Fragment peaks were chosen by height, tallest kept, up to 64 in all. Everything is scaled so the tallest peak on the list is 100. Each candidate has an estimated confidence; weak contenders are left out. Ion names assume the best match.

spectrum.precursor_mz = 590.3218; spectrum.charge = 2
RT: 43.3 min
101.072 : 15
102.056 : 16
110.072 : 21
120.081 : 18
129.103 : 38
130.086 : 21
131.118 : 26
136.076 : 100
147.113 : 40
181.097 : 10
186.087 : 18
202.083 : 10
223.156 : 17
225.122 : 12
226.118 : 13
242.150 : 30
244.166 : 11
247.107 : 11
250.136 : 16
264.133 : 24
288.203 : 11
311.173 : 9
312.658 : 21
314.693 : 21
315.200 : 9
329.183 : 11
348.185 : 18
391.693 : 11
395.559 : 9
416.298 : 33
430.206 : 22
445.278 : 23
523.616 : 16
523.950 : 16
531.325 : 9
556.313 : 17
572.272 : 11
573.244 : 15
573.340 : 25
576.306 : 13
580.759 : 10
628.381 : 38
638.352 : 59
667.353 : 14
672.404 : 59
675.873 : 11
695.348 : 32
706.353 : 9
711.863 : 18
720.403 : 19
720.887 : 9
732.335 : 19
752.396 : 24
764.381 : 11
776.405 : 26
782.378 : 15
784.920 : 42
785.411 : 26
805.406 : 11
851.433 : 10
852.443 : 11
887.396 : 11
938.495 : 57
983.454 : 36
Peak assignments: Imm-Q (101.072), Imm-E (102.056), y1-18 (129.103), y1-17 (130.086), y1 (147.113), b2-17 (225.122), b2 (242.150), y2 (244.166), b3-18 (311.173), y3 (315.200), b3 (329.183), y6 (638.352), y7 (752.396), y9 (938.495)
Proposed peptides:
1. LQSVNPPEAPK (prob. 0.99)
PTMs: none
Chemical formula: C52H86N14O17
Calculated monoisotopic mass: 1178.6295 Da
Mass error: -0.4 ppm
Cleavages seen: 7 of 10
Organism: Mus musculus
Order not fixed by the main ion series: L1-Q2, P6-E8

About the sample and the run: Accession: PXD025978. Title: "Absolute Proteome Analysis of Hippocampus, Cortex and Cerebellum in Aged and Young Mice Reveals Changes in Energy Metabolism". The material is from Mus musculus. Sample conditions: strain: C57BL/10J; extract: SDS lysate, MED FASP LysC and trypsin digest. Digested with trypsin. Setup: Q Exactive HF, HCD.